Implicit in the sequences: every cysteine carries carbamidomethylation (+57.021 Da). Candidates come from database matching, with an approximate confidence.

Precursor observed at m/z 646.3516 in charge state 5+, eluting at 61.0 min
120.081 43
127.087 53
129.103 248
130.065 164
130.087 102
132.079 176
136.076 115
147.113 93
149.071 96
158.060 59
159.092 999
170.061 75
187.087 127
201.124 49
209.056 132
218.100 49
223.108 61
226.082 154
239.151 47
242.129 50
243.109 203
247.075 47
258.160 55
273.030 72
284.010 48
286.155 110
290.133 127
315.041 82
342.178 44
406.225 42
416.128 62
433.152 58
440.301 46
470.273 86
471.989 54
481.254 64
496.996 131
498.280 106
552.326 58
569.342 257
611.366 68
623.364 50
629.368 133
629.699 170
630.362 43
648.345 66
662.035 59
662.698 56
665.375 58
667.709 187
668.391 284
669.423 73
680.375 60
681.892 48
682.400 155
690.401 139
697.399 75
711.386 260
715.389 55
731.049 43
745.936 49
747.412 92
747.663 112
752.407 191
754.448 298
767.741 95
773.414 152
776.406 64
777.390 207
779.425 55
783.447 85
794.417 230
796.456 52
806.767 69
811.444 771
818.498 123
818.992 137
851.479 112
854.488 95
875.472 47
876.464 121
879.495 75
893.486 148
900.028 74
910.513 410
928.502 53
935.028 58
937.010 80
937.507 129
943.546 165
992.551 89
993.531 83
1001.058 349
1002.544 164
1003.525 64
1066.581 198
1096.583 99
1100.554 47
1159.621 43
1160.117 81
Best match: NQVRLAEVWMDSYKKIFYRRNLQAAK [almost certain, 99%]
Modifications: none; Elemental formula: C146H231N43O38S; Calculated mass: 3226.7186 Da; Explained intensity: 60%; Bond coverage: 15 of 25; Taxon: Homo sapiens; Observed mass: 3226.722 Da; Order not shown by the fragments: N1-Q2, I16-A25
Peak annotations:
120.081 Imm-F
129.103 y1-H2O
130.087 y1-NH3
136.076 Imm-Y
147.113 y1
159.092 Imm-W
201.124 y2-NH3
226.082 b2-NH3
243.109 b2
247.075 internal MD
258.160 internal VW-CO
286.155 internal VW
342.178 b3
406.225 b7²⁺
440.301 internal VRLA
470.273 internal RLAE
481.254 b4-NH3
498.280 b4
611.366 b5
629.368 y15³⁺
629.699 y15³⁺ M+1
665.375 b6-NH3
667.709 y16³⁺
681.892 y11-NH3²⁺
682.400 b6
690.401 y11²⁺
711.386 y17³⁺
745.936 y12-NH3²⁺
754.448 y12²⁺
773.414 y18³⁺
783.447 y7-NH3
794.417 b7-NH3
811.444 b7
818.498 y13²⁺
818.992 y13²⁺ M+1
893.486 b8-NH3
900.028 y14²⁺
910.513 b8
935.028 y15-NH3²⁺
943.546 y15²⁺
992.551 y16-NH3²⁺
1001.058 y16²⁺
1066.581 y17²⁺
1096.583 b9
1159.621 y18²⁺
1160.117 y18²⁺ M+1

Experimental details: The biological source of the sample is Homo sapiens. enzyme=trypsin. Fragmentation used: HCD.